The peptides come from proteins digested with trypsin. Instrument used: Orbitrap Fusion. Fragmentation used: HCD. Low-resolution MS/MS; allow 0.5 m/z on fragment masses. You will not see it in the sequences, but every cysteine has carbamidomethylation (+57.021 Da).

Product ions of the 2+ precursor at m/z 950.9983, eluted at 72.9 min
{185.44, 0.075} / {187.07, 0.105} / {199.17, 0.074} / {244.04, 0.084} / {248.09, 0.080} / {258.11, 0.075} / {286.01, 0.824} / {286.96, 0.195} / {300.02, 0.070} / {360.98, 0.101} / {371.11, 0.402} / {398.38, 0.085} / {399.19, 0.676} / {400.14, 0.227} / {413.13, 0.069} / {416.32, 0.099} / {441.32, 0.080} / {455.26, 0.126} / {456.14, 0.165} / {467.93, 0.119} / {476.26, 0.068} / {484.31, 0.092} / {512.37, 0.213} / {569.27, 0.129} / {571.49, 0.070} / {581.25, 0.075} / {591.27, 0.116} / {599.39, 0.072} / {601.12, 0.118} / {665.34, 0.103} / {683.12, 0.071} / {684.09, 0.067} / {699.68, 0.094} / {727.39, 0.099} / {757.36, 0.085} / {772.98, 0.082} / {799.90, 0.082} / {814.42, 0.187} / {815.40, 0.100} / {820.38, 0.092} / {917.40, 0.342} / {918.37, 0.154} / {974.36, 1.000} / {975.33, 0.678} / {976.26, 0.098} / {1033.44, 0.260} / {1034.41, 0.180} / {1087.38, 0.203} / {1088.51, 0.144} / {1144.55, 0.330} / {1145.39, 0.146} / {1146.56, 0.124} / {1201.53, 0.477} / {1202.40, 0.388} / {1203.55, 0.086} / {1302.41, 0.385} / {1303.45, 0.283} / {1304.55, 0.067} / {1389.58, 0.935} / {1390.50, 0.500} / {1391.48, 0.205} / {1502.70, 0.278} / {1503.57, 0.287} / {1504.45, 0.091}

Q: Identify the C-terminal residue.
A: Lysine, K.

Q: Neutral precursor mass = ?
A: (m/z − 1.00728) × 2 = 1899.982 Da.

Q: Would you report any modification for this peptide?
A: No.

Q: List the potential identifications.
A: ADVIISTGGLGPTQDDITK
Chance of being right: 99%
Competing matches: nothing close

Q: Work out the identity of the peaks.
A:
m/z 248.09: y2+
m/z 476.26: y4+
m/z 591.27: y5+
m/z 820.38: y7+
m/z 917.40: y8+
m/z 974.36: y9+
m/z 1087.38: y10+
m/z 1144.55: y11+
m/z 1201.53: y12+
m/z 1302.41: y13+
m/z 1389.58: y14+
m/z 1502.70: y15+
m/z 187.07: b2+
m/z 286.01: b3+
m/z 399.19: b4+
m/z 512.37: b5+
m/z 599.39: b6+
m/z 757.36: b8+
m/z 814.42: b9+
m/z 581.25: b6-H2O+
m/z 258.11: a3+
m/z 371.11: a4+
m/z 484.31: a5+
m/z 400.14: b4+ 13C
m/z 815.40: b9+ 13C
m/z 918.37: y8+ 13C
m/z 975.33: y9+ 13C
m/z 1088.51: y10+ 13C
m/z 1145.39: y11+ 13C
m/z 1202.40: y12+ 13C
m/z 1303.45: y13+ 13C
m/z 1390.50: y14+ 13C
m/z 1503.57: y15+ 13C

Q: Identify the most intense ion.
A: m/z 974.36 is labelled y9+, which refers to the last 9 residues (GPTQDDITK), charge 1+.

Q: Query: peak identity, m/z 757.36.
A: The peak at m/z 757.36 is assigned to b8+, which represents the first 8 residues (ADVIISTG), charge 1+.

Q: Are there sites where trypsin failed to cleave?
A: None.

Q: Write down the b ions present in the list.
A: b2, b3, b4, b5, b6, b8 and b9.